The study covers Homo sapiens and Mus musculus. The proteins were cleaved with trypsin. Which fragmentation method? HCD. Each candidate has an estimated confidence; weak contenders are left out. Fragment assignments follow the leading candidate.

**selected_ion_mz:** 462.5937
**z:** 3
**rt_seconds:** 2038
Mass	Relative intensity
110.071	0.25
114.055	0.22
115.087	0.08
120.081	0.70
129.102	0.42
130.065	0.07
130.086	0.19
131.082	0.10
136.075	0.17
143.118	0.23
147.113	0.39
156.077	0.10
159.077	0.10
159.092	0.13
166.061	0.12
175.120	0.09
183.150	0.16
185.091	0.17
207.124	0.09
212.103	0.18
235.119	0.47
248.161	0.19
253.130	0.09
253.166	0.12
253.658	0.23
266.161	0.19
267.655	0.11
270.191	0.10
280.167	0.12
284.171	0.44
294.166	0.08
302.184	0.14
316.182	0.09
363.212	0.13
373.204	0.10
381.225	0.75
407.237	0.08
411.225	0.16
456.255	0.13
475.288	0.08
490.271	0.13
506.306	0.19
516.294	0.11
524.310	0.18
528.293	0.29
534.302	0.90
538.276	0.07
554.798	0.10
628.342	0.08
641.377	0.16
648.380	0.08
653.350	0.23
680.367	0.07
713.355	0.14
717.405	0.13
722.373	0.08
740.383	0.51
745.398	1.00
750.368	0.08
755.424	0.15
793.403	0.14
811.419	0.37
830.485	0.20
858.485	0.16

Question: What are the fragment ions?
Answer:
110.071  imm H
120.081  imm F
129.102  y1-H2O
130.086  y1-NH3
136.075  imm Y
147.113  y1
207.124  PH-CO internal
212.103  PN internal
235.119  PH internal
253.166  b2-NH3
266.161  y2-H2O
267.655  b4++
270.191  b2
284.171  y2
316.182  b5++
363.212  y3-H2O
373.204  b6++
381.225  y3
506.306  a4
516.294  b4-H2O
528.293  y4
534.302  b4
641.377  y5
717.405  a6
745.398  b6
755.424  y6
830.485  a7
858.485  b7

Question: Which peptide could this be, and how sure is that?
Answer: LRYTPNIFPHK, very high, 99%

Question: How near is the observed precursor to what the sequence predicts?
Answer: Referenced to the computed m/z of 462.5945, the error is -1.6 ppm.

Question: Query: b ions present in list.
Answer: b2, b4, b5, b6 and b7.

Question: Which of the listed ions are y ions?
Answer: y1, y2, y3, y4, y5 and y6.

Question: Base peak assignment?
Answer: mz=745.398; ion=b6; description=the first 6 residues (LRYTPN), charge 1+